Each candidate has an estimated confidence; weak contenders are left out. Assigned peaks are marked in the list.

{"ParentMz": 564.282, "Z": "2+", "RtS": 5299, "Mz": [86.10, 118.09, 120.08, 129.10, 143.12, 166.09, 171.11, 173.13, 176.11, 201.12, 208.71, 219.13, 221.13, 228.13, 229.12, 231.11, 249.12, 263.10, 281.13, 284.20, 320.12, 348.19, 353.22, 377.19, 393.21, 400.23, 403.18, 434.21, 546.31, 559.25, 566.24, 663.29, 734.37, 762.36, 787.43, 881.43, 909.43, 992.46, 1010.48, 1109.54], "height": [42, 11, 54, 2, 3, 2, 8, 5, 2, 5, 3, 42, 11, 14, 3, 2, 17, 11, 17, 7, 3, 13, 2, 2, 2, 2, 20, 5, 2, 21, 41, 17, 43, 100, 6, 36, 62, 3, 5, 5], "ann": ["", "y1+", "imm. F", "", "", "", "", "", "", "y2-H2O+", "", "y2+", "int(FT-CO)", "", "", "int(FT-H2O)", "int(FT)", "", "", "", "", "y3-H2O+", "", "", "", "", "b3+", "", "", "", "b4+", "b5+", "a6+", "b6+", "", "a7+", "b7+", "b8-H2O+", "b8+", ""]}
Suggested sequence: RMDYPVFTV (confident)
Elemental formula: C52H78N12O14S | Theoretical neutral mass: 1126.5481 Da | Cleavages seen: 6 of 8 | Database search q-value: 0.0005 | Protein: Protein sel-1 homolog 3 (SEL1L3, Q68CR1) | Position in protein: 282-290 | Taxon: Homo sapiens | Observed mass: 1126.549 Da

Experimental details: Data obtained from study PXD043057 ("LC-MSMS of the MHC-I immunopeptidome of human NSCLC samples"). Biological source: Homo sapiens. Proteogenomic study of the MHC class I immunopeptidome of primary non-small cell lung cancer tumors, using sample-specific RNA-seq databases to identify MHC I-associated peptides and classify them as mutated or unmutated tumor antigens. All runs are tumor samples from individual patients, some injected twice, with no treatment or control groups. Experimental condition: material: lung tumor tissue; clinical group: non-small cell lung carcinoma; extract: MHC class I immunoprecipitation (W6/32), eluted peptides. Measurement was carried out with no protease digestion. Instrument used: orbitrap.